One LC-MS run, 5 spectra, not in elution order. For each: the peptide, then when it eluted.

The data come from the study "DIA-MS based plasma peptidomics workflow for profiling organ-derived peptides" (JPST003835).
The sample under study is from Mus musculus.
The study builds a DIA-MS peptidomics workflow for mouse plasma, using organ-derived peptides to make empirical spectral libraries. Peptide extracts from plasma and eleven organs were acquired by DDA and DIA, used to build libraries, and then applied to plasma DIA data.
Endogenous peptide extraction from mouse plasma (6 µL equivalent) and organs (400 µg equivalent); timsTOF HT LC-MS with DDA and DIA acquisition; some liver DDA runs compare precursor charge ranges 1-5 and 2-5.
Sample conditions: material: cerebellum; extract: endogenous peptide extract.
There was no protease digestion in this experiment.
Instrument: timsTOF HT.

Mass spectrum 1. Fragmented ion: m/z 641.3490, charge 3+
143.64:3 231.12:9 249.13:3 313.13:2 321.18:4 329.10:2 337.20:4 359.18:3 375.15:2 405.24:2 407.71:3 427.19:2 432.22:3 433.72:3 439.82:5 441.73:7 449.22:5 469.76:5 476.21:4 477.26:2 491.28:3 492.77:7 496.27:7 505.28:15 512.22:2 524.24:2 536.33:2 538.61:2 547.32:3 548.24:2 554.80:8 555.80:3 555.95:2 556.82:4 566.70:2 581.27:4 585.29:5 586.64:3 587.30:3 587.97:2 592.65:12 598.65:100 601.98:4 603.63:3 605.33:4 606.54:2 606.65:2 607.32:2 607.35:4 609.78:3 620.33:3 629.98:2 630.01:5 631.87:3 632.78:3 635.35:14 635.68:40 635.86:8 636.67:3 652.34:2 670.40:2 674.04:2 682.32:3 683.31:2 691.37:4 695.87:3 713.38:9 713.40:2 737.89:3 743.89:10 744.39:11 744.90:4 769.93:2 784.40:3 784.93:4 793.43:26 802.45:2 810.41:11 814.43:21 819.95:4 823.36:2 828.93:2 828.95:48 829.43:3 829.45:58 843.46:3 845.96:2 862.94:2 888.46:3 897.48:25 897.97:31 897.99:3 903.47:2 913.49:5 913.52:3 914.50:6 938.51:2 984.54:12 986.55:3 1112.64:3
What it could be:
* KHAVSEGTKAVTKYTSSK, confident, 99%
Peak annotations:
321.18 → y3 +SSK
585.29 → y5 +YT
713.38 → y6 +K
814.43 → y7 +T
407.71 → y7 2+
913.49 → y8 +V
984.54 → y9 +A
492.77 → y9 2+
1112.64 → y10 +K
556.82 → y10 2+
607.35 → y11 2+ +T
635.86 → y12 2+ +G
743.89 → y14 2+ +SE
793.43 → y15 2+ +V
828.95 → y16 2+ +A
897.48 → y17 2+ +H
598.65 → y17 3+
337.20 → b3 +KHA
652.34 → b6 +VSE
810.41 → b8 +GT
938.51 → b9 +K
469.76 → b9 2+
505.28 → b10 2+ +A
554.80 → b11 2+ +V
605.33 → b12 2+ +T
888.46 → b17 2+
691.37 → y13-H2O 2+
784.93 → y15-NH3 2+
819.95 → y16-H2O 2+
249.13 → b2-NH3
496.27 → b10-H2O 2+
635.35 → prec-H2O 3+
635.68 → prec-NH3 3+
375.15 → internal SEGT
744.39 → y14 2+ M+1
829.45 → y16 2+ M+1
897.97 → y17 2+ M+1
RT (min): 6.3

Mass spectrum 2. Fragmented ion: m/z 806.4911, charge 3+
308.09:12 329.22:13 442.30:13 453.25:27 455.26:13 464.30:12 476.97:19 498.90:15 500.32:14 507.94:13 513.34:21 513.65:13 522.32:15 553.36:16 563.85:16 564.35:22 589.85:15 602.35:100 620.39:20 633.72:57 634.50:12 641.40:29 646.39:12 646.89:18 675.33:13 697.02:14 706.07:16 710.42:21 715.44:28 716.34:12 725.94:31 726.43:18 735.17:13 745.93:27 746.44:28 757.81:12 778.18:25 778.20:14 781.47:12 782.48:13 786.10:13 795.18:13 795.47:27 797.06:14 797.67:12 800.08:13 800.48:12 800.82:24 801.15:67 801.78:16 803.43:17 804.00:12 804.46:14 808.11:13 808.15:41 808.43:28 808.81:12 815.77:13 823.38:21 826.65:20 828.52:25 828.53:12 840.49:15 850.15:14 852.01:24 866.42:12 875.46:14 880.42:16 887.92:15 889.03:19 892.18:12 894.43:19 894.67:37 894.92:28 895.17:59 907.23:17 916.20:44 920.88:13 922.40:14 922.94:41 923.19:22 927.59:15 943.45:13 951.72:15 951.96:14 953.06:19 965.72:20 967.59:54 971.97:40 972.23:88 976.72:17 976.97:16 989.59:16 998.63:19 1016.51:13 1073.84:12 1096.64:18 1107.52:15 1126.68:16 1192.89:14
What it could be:
* KVTIAQGGVLPNIQAVLLPKKTE, confident, 99%
Peak annotations:
602.35 → y5
715.44 → y6 +L
828.52 → y7 +L
927.59 → y8 +V
464.30 → y8 2+
998.63 → y9 +A
1126.68 → y10 +Q
563.85 → y10 2+
620.39 → y11 2+ +I
725.94 → y13 2+ +PN
782.48 → y14 2+ +L
889.03 → y17 2+ +GGV
953.06 → y18 2+ +Q
329.22 → b3 +KVT
442.30 → b4 +I
513.34 → b5 +A
641.40 → b6 +Q
967.59 → b10
589.85 → b12 2+ +PN
646.39 → b13 2+ +I
710.42 → b14 2+ +Q
745.93 → b15 2+ +A
795.47 → b16 2+ +V
852.01 → b17 2+ +L
800.48 → prec-H2O 3+
800.82 → prec-NH3 3+
453.25 → internal PNIQ
564.35 → y10 2+ M+1
646.89 → b13 2+ M+1
746.44 → b15 2+ M+1
801.15 → prec-NH3 3+ M+1
RT (min): 39.9

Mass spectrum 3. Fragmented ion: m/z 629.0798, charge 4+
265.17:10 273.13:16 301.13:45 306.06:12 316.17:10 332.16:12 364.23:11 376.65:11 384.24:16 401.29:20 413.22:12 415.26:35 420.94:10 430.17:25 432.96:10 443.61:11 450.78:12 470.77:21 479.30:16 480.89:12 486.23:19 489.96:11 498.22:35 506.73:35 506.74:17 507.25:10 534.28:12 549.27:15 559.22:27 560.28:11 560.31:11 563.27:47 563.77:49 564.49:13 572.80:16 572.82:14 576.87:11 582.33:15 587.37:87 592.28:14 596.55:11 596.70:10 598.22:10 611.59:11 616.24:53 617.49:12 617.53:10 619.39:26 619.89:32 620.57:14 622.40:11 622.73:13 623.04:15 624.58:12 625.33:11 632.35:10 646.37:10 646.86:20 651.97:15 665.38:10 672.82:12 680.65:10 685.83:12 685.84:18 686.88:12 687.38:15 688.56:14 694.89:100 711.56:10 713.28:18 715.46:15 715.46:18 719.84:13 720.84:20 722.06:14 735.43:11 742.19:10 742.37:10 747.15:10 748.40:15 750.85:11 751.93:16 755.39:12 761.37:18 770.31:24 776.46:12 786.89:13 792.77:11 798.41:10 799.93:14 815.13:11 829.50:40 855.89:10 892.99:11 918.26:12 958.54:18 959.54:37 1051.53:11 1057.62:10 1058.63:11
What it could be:
* HYEEGPGKNLPFSVENKWRLL, confident, 99%
Peak annotations:
401.29 → y3 +RLL
587.37 → y4 +W
715.46 → y5 +K
829.50 → y6 +N
415.26 → y6 2+
958.54 → y7 +E
1057.62 → y8 +V
572.82 → y9 2+ +S
646.37 → y10 2+ +F
694.89 → y11 2+ +P
792.77 → y20 3+
301.13 → b2 +HY
430.17 → b3 +E
559.22 → b4 +E
616.24 → b5 +G
713.28 → b6 +P
770.31 → b7 +G
506.73 → b9 2+ +KN
563.27 → b10 2+ +L
486.23 → b13 3+ +PFS
470.77 → y7-H2O 2+
799.93 → y13-NH3 2+
598.22 → b5-H2O
376.65 → b7-H2O 2+
498.22 → b9-NH3 2+
719.84 → b13-H2O 2+
273.13 → a2
624.58 → prec-H2O 4+
560.28 → internal PFSVE
563.77 → b10 2+ M+1
1058.63 → y8 M+1
RT (min): 34.5

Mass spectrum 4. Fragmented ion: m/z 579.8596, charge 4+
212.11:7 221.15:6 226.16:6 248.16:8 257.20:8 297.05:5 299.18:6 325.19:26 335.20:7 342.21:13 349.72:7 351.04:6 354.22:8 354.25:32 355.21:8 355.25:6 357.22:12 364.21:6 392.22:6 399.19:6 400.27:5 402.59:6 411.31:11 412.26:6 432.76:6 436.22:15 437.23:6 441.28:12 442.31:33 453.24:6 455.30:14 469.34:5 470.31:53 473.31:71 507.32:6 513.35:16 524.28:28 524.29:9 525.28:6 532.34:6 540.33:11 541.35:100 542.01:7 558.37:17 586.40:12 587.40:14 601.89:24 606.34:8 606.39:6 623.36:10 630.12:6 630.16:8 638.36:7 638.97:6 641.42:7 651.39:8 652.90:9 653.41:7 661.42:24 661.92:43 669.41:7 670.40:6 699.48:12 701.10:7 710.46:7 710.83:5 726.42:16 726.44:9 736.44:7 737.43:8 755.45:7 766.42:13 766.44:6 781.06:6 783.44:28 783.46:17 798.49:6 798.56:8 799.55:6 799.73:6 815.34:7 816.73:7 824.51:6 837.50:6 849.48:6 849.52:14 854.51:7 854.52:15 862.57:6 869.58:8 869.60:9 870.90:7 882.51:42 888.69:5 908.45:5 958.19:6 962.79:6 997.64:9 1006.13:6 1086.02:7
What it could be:
* RVTIAQGGVLPNIQAVLLPKKT, confident, 99%
Peak annotations:
248.16 → y2 +KT
473.31 → y4 +PK
586.40 → y5 +L
699.48 → y6 +L
869.58 → y8 +AV
997.64 → y9 +Q
661.42 → y12 2+ +PNI
441.28 → y12 3+
824.51 → y16 2+
357.22 → b3 +RVT
470.31 → b4 +I
541.35 → b5 +A
669.41 → b6 +Q
335.20 → b6 2+
726.42 → b7 +G
783.44 → b8 +G
392.22 → b8 2+
882.51 → b9 +V
455.30 → y4-H2O
652.90 → y12-NH3 2+
651.39 → b6-H2O
766.42 → b8-NH3
432.76 → b9-H2O 2+
442.31 → a4
513.35 → a5
755.45 → a8
854.52 → a9
325.19 → internal LPN
354.25 → internal PKK
453.24 → internal PNIQ
524.28 → internal PNIQA
623.36 → internal PNIQAV
RT (min): 39.9

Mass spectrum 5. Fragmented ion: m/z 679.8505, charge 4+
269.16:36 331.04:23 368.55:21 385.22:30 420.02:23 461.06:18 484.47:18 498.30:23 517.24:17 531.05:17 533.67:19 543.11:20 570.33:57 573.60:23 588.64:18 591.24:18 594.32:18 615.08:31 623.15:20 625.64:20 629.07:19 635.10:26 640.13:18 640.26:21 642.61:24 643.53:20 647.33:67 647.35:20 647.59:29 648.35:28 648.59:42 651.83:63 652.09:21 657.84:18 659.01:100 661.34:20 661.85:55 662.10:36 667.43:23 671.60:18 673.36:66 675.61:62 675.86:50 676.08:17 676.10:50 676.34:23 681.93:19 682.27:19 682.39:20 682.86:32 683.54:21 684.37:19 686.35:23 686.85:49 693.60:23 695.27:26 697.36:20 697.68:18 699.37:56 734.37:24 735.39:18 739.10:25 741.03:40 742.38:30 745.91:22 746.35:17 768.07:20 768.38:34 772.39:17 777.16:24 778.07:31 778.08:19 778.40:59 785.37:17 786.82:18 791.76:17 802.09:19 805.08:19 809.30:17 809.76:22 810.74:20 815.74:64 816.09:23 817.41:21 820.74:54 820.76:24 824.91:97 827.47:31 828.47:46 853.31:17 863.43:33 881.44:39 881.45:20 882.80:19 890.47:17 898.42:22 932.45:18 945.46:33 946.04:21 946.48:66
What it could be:
* AGKQLEDGRTLSDYNIQKESTLHL, confident, 99%
Peak annotations:
269.16 → y2 +HL
570.33 → y5 +STL
699.37 → y6 +E
827.47 → y7 +K
673.36 → y11 2+
881.45 → y15 2+
659.01 → y17 3+ +GR
697.36 → y18 3+ +D
778.07 → y20 3+ +LE
820.74 → y21 3+ +Q
863.43 → y22 3+ +K
662.10 → y23 4+ +G
385.22 → b4
498.30 → b5 +L
742.38 → b7 +ED
686.35 → b13 2+
824.91 → b15 2+ +YN
881.44 → b16 2+ +I
945.46 → b17 2+ +Q
675.61 → prec-NH3 4+
675.86 → prec-NH3 4+ M+1
778.40 → y20 3+ M+1
RT (min): 25.0